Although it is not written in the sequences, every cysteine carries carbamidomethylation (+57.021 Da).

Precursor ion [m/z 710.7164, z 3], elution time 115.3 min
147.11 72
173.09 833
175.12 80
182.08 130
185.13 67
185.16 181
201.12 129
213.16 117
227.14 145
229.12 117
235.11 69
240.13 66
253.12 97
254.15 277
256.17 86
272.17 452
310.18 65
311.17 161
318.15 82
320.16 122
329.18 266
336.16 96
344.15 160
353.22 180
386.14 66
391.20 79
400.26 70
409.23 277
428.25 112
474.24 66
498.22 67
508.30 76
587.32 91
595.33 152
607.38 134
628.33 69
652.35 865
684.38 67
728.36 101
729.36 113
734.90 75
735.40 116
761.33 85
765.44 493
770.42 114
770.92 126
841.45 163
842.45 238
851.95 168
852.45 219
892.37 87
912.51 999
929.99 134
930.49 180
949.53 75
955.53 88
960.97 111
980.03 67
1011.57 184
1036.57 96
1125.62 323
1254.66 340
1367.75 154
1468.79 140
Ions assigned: y1 = 175.12 | y2 = 272.17 | y3 = 409.23 | y4 = 508.30 | y5 = 595.33 | y6 = 652.35 | y7 = 765.44 | y8 = 912.51 | y9 = 1011.57 | y10 = 1125.62 | y11 = 1254.66 | y12 = 1367.75 | y12^2+ = 684.38 | y13 = 1468.79 | y13^2+ = 734.90 | y14^2+ = 770.42 | y15^2+ = 851.95 | b2 = 173.09 | b4 = 329.18 | b5 = 428.25 | b18^2+ = 929.99 | b3-H2O = 254.15 | b4-H2O = 311.17 | a5 = 400.26 | int(YA) = 235.11 | int(VGV) = 256.17 | int(YAT-H2O) = 318.15 | int(GVY) = 320.16 | int(YAT) = 336.16 | int(GVYA) = 391.20 | y13^2+ isotope = 735.40 | y14^2+ isotope = 770.92 | y15^2+ isotope = 852.45 | b18^2+ isotope = 930.49
Leading candidate: TAVGVYATLENVFLGSVHPR (99%)
Mods: none; Elemental formula: C97H152N26O28; Mass error: +0.2 ppm; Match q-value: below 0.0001; Precursor neutral mass: 2129.127 Da; Order not shown by the fragments: T1-A2, V3-G4

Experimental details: Origin (species): Methylocystis hydrogenophila. Recorded for this sample: strain: SC2; material: cells. Digestion of the proteins employed trypsin. The mass spectrometer was Q Exactive.